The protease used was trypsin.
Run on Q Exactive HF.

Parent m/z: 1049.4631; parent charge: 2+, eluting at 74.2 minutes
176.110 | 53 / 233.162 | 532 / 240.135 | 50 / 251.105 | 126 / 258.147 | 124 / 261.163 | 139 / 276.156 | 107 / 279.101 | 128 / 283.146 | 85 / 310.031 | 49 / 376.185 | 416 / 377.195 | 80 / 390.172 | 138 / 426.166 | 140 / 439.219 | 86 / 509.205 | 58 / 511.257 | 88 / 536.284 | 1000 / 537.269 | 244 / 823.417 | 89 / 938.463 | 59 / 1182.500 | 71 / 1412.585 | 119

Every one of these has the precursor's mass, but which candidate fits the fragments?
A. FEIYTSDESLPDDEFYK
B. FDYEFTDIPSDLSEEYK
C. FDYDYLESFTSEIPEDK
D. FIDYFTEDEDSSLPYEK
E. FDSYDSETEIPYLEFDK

Candidate D.

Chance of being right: 0.99
Annotated peaks:
  233.162 a2
  258.147 y2-18
  261.163 b2
  276.156 y2
  376.185 b3
  426.166 DYF internal
  439.219 y3
  823.417 y7
  938.463 y8
  1182.500 y10
  1412.585 y12